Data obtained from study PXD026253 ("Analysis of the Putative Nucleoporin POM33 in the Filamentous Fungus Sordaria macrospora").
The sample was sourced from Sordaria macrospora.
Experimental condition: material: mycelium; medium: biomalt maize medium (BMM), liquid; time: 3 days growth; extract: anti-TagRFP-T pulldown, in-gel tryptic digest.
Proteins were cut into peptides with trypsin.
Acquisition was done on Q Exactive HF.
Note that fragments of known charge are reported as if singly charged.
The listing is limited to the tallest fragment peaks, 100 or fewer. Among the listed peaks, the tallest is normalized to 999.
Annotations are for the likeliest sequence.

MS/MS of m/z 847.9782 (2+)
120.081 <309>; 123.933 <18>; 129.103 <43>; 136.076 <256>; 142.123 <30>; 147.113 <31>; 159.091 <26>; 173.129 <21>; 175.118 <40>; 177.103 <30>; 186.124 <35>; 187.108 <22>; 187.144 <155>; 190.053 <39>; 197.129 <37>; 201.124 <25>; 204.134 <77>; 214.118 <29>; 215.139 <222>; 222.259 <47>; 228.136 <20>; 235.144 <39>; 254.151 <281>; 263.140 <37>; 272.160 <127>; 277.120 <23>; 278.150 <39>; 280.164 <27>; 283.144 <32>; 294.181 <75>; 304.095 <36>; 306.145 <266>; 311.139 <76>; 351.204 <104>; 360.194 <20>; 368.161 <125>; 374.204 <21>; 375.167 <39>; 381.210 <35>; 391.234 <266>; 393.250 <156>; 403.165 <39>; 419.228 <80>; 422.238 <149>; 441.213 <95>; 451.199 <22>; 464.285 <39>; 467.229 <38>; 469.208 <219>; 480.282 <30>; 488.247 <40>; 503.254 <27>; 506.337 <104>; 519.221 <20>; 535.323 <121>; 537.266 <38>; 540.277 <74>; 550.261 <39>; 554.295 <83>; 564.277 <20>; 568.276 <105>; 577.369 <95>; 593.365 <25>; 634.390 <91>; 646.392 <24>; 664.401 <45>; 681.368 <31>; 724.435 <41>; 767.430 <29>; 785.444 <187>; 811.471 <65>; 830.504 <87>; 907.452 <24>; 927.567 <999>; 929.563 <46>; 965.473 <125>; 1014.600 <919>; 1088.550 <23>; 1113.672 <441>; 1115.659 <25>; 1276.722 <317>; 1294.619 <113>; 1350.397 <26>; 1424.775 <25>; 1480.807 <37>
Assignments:
y1: 147.113
y2: 204.134
y3: 351.204
y4: 422.238
y5: 535.323
y6: 634.390
y8: 830.504
y9: 927.567
y9^2+: 464.285
y10: 1014.600
y11: 1113.672
y12: 1276.722
y14: 1480.807
b2: 215.139
b3: 272.160
b4: 419.228
b6: 681.368
y1-H2O: 129.103
y2-H2O: 186.124
y2-NH3: 187.108
b2-H2O: 197.129
b3-H2O: 254.151
b5-H2O: 564.277
a2: 187.144
a4: 391.234
YV-CO internal: 235.144
YV internal: 263.140
FY-CO internal: 283.144
PPV internal: 294.181
TGF internal: 306.145
FY internal: 311.139
GFY internal: 368.161
VSPP internal: 381.210
PPVV internal: 393.250
GFYV internal: 467.229
TGFY internal: 469.208
PPVVL internal: 506.337
PPVVLA internal: 577.369
immonium F: 120.081
immonium Y: 136.076
Suggested sequence: ITGFYVSPPVVLAFGK (confidence 99%)
Mods: none; Matched intensity: 77%; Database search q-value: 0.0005; Protein match: Phenylacetyl-CoA ligase (SMACR_04571, A0A8S9A748); Precursor neutral mass: 1693.942 Da; Order not fixed by the main ion series: I1-T2, P9-V10